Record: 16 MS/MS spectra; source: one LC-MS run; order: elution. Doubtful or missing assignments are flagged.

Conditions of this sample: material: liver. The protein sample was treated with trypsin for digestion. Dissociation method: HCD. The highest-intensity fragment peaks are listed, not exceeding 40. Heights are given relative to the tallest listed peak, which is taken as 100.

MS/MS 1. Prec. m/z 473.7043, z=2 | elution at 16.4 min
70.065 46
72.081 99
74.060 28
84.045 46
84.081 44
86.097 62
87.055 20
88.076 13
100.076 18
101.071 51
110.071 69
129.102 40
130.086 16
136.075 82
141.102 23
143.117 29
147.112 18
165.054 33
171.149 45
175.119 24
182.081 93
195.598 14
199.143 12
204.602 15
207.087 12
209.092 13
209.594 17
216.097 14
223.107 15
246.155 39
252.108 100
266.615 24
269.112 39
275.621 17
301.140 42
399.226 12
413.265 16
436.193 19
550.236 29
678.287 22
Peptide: HNPSNQSY
Conf.: 0.98
Close rivals: none
Modified residues: none
Calculated mass: 945.3941 Da
Residues whose order the peaks leave open: H1-N2, P3-S4
Peak labels: b2 at 252.11; y1 at 182.08; imm(Y) at 136.08; imm(H) at 110.07; imm(Q) at 101.07; imm(P) at 70.07; imm(Q-NH3) at 84.05; y2 at 269.11; b5 at 550.24; b5-H2O++ at 266.62; b6 at 678.29; imm(N) at 87.06; b4 at 436.19; b4-H2O++ at 209.59; b5++ at 275.62; internal QS at 216.10

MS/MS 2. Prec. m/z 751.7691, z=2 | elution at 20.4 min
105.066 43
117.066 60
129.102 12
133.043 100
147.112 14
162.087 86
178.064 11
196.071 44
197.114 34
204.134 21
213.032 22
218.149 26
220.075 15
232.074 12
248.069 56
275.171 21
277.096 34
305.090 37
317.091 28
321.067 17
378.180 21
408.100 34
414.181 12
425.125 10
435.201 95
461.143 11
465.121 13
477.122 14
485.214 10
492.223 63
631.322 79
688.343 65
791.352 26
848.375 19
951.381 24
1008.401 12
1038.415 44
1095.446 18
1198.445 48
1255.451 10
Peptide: [Carbamidomethyl]-SC[Carbamidomethyl]C[Carbamidomethyl]SC[Carbamidomethyl]C[Carbamidomethyl]PVGC[Carbamidomethyl]AK
Conf.: 0.70
Close rivals: none
Peak labels: imm(C(cam)) at 133.04; y4 at 435.20; y6 at 631.32; a1 at 117.07; y10 at 1198.45; y9 at 1038.42; b2 at 305.09; a2 at 277.10; internal C[Carbamidomethyl]C[Carbamidomethyl]S at 408.10; y7 at 791.35; y2 at 218.15; y8 at 951.38; y3 at 378.18; y1 at 147.11; b3 at 465.12; internal C[Carbamidomethyl]PVG at 414.18; y1-H2O at 129.10; internal PVGC[Carbamidomethyl]A at 485.21

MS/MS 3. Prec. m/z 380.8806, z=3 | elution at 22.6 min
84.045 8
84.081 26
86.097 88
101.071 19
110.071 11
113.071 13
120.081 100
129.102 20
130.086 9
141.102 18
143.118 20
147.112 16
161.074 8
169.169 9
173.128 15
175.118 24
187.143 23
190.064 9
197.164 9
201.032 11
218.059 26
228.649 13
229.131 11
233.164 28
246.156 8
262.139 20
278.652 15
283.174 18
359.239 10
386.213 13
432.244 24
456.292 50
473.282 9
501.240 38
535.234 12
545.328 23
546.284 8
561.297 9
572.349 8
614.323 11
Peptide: KH[Carbamidomethyl]NFTPLAR
Conf.: 0.70
Close rivals: none
Peak labels: imm(F) at 120.08; imm(L/I) at 86.10; y4 at 456.29; imm(K-NH3) at 84.08; y1 at 175.12; y4++ at 228.65; imm(H) at 110.07; y2-NH3 at 229.13; y3 at 359.24; y2 at 246.16

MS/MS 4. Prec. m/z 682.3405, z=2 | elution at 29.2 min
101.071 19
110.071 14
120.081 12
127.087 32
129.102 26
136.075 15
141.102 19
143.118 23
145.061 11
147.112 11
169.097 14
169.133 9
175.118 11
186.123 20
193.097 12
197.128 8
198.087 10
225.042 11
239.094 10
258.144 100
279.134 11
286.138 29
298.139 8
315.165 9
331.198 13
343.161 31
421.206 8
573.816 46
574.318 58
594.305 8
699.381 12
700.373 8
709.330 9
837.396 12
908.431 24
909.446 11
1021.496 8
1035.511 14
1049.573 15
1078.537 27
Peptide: [Carbamidomethyl]-DLGLAQDSATSTK
Conf.: 0.55
Close rivals: D[Carbamidomethyl]LGLAQDSATSTK (prob. 0.10)
The site of the modification is ambiguous.
Peak labels (top candidate): a2 at 258.14; b3 at 343.16; b2 at 286.14; y11 at 1078.54; y1-H2O at 129.10; y9 at 908.43; imm(Q) at 101.07; y8 at 837.40; y1 at 147.11; a1 at 145.06; a3 at 315.17; y7 at 709.33; y6 at 594.31; y10 at 1021.50

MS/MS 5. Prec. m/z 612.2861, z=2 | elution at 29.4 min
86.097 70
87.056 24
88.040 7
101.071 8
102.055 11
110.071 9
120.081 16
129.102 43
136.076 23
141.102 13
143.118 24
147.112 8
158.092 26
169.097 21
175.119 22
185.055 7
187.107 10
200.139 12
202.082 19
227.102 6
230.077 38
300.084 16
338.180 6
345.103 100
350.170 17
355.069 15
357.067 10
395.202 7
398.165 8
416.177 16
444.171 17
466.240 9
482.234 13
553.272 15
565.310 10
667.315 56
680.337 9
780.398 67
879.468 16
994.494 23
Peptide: [Carbamidomethyl]-GDDVINASGYR
Conf.: 0.70
Close rivals: none
Peak labels: b3 at 345.10; imm(L/I) at 86.10; y7 at 780.40; y6 at 667.32; b2 at 230.08; y1-NH3 at 158.09; a1 at 87.06; imm(Y) at 136.08; y9 at 994.49; y1 at 175.12; a2 at 202.08; b4 at 444.17; y8 at 879.47; a4 at 416.18; y5 at 553.27; y4 at 482.23; imm(D) at 88.04; y3 at 395.20; y2 at 338.18

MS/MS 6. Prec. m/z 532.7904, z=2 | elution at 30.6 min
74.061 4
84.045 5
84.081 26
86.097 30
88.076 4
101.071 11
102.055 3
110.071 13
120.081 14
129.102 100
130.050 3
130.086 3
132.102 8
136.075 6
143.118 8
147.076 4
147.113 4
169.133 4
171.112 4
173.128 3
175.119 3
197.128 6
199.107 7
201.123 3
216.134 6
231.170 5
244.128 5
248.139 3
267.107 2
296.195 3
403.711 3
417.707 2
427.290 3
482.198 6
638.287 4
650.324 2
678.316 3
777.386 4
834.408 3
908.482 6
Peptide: KSFLED[Carbamidomethyl]IR
Conf.: 0.15
Close rivals: KSFLE[Carbamidomethyl]DIR (prob. 0.15)
The site of the modification is ambiguous.
Peak labels (top candidate): imm(L/I) at 86.10; imm(K-NH3) at 84.08; imm(F) at 120.08; b2-NH3 at 199.11; b2 at 216.13; imm(E-H2O) at 84.05; b6 at 777.39; y1 at 175.12; imm(E) at 102.06

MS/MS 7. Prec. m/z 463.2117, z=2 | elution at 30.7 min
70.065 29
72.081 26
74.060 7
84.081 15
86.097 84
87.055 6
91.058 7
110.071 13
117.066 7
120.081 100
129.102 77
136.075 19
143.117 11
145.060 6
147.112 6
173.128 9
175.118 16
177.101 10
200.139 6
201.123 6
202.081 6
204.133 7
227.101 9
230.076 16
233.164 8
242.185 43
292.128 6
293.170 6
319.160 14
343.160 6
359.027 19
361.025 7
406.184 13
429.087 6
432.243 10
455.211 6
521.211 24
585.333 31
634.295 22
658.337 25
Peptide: SGFLDC[Carbamidomethyl]AR
Conf.: 0.75
Close rivals: none
Peak labels: imm(F) at 120.08; imm(L/I) at 86.10; y4 at 521.21; y5 at 634.30; y1 at 175.12; y3 at 406.18; a2 at 117.07; b3 at 292.13; b2 at 145.06

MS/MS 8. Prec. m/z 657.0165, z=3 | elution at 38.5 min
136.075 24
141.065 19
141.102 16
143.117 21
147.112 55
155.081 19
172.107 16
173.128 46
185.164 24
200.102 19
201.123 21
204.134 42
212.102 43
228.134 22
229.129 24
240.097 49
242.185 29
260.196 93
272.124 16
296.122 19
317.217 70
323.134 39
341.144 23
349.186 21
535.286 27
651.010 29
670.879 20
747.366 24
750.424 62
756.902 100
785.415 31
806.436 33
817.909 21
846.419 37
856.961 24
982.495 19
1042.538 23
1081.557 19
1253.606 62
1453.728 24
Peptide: [Carbamidomethyl]-QATVGDVNTDRPGLLDLK
Conf.: 0.40
Close rivals: none
Peak labels: y14++ at 756.90; y2 at 260.20; y1 at 147.11; b2-NH3 at 240.10; b16-H2O++ at 846.42; y15++ at 806.44; precursor-H2O+++ at 651.01; y2-H2O at 242.19; y16++ at 856.96; a2 at 229.13; b3-NH3 at 341.14; y12++ at 670.88; internal VGD at 272.12

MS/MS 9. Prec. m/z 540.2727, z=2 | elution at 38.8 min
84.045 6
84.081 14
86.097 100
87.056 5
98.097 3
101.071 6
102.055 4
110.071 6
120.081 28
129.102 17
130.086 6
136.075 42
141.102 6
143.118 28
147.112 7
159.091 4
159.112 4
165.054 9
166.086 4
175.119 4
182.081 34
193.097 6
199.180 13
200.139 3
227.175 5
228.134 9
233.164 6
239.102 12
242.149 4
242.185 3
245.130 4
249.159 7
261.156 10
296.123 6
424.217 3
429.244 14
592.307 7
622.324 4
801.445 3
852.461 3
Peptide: LQGDALSVGGY
Conf.: 0.55
Close rivals: none
Peak labels: imm(L/I) at 86.10; imm(Y) at 136.08; y1 at 182.08; y2 at 239.10; y3 at 296.12; imm(Q-NH3) at 84.05; imm(Q) at 101.07; b2 at 242.15

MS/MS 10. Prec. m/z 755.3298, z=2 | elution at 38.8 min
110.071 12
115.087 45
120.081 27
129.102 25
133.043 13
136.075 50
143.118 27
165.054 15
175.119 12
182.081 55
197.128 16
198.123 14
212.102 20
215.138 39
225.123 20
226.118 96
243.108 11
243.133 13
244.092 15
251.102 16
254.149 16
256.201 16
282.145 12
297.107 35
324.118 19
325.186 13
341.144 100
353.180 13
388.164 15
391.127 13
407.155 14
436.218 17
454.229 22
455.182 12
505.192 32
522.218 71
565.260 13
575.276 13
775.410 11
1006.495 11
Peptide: ELGATEC[Carbamidomethyl]INPQDY
Conf.: 0.90
Close rivals: none
Modified residues: carbamidomethylation on C7
Calculated mass: 1508.6453 Da
Residues whose order the peaks leave open: E1-L2, G3-N9, P10-Q11
Peak labels: internal PQD at 341.14; y4 at 522.22; y1 at 182.08; imm(Y) at 136.08; a2 at 215.14; y2 at 297.11; y4-NH3 at 505.19; b5-H2O at 454.23; b2-H2O at 225.12; internal C[Carbamidomethyl]IN at 388.16; y3-H2O at 407.16; internal INP at 325.19; internal TEC[Carbamidomethyl] at 391.13; imm(C(cam)) at 133.04; b2 at 243.13; b4-H2O at 353.18; b3-H2O at 282.15

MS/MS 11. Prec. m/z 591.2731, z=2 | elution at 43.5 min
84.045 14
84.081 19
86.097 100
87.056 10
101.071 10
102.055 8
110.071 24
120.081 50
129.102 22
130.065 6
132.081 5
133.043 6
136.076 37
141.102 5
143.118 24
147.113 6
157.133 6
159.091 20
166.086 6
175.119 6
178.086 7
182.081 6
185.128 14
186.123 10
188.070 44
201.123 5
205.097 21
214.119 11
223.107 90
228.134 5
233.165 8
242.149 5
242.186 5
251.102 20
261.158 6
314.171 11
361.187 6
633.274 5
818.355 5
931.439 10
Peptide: SYLNAHGSFW
Conf.: 0.65
Close rivals: none
Peak labels: imm(L/I) at 86.10; a2 at 223.11; imm(F) at 120.08; imm(Y) at 136.08; imm(H) at 110.07; y1 at 205.10; imm(W) at 159.09; b2 at 251.10; imm(N) at 87.06; y8 at 931.44; y5 at 633.27; y7 at 818.36; internal LN at 228.13

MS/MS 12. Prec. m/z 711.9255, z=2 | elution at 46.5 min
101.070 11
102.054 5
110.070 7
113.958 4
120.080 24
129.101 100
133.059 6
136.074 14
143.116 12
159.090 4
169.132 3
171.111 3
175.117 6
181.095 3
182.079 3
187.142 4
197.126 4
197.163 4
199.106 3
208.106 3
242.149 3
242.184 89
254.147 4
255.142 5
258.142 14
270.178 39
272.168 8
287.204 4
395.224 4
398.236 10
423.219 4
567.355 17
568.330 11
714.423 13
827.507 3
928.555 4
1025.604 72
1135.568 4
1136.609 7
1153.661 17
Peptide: [Carbamidomethyl]-VLQPTIFPVVPR
Conf.: 0.65
Close rivals: none
Peak labels: a1 at 129.10; a2 at 242.18; y9 at 1025.60; b2 at 270.18; imm(F) at 120.08; y5 at 567.36; y10 at 1153.66; y6 at 714.42; y10-H2O++ at 568.33; imm(Q) at 101.07; b3 at 398.24; y2 at 272.17; y1 at 175.12; y2-NH3 at 255.14; y8 at 928.56; internal PV at 197.13; internal PV-CO at 169.13; internal PT at 199.11; internal PT-H2O at 181.10; internal LQ at 242.15; internal PT-CO at 171.11; y7 at 827.51

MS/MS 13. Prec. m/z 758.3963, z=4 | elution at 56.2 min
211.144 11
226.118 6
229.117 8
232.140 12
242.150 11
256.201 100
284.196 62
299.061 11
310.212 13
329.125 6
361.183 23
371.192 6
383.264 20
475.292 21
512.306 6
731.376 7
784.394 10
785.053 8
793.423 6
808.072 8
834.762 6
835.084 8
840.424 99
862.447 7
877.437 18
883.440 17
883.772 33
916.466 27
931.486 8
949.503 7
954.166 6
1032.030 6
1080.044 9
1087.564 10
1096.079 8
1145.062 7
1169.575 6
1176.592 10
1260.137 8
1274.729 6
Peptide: [Carbamidomethyl]-ILVEPAC[Carbamidomethyl]GAALAAVYSRVVC[Carbamidomethyl]RLQDEGR
Conf.: 0.35
Close rivals: none
Peak labels: a2 at 256.20; b7 at 840.42; b2 at 284.20; y24+++ isotope at 883.77; y25+++ at 916.47; y3 at 361.18; b3 at 383.26; y24+++ at 883.44; y2 at 232.14; internal LQ at 242.15; y21+++ at 784.39; y20-NH3++ at 1087.56; internal VE at 229.12; y16-NH3++ at 931.49; y22+++ at 808.07; y20++ at 1096.08; y23++ at 1260.14; internal PAC[Carbamidomethyl] at 329.13; y26+++ at 954.17; y18++ at 1032.03; b4 at 512.31

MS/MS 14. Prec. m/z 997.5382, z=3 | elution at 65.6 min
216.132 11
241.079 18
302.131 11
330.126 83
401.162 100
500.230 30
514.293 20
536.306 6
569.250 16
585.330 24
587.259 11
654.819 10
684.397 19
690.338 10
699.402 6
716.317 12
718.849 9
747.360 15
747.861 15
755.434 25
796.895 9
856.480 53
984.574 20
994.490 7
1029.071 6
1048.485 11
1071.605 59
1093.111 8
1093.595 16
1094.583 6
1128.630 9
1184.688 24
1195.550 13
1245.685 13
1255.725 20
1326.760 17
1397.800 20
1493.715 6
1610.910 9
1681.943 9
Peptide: EVDIFALGLILAELLHTC[Carbamidomethyl]FTESEKIK via the M+1 peak
Conf.: 0.40
Close rivals: none
Peak labels: b10 at 1071.61; b11 at 1184.69; b12 at 1255.73; y11++ at 690.34

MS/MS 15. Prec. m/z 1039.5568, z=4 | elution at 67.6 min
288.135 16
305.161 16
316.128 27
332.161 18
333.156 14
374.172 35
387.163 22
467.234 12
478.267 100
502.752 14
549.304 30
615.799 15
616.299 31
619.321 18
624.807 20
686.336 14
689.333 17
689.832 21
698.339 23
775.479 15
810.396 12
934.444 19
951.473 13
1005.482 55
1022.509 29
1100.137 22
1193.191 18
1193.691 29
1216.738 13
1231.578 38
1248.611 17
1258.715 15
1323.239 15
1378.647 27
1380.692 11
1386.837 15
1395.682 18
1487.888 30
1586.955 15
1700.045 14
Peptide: none found

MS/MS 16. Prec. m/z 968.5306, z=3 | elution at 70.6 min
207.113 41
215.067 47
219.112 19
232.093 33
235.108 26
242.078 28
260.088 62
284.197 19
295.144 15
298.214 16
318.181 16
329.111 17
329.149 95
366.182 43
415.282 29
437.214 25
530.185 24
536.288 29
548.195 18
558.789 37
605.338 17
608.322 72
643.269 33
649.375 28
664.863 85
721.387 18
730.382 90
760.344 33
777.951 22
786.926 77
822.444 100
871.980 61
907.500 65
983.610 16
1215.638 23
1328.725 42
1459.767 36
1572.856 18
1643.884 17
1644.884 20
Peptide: [Carbamidomethyl]-DSSGGSLVTVRVLMLAVAFFAVILAYF
Conf.: 0.40
Close rivals: none
Peak labels: b16++ at 822.44; y2 at 329.15; b14++ at 730.38; b13++ at 664.86; b15++ at 786.93; b12++ at 608.32; b18++ at 907.50; b2 at 260.09; b17++ at 871.98; internal AFF at 366.18; b13 at 1328.73; internal AY-CO at 207.11; b11++ at 558.79; b14 at 1459.77; a2 at 232.09; b7-H2O at 643.27; b8 at 760.34; b2-H2O at 242.08; internal AY at 235.11; b6-H2O at 530.19; b12 at 1215.64; b16 isotope at 1644.88; internal AF at 219.11; internal LAV at 284.20; b15 at 1572.86; b14-H2O++ at 721.39; b6 at 548.20; b16 at 1643.88; b3-H2O at 329.11; internal VAF at 318.18; internal ILA at 298.21; internal FF at 295.14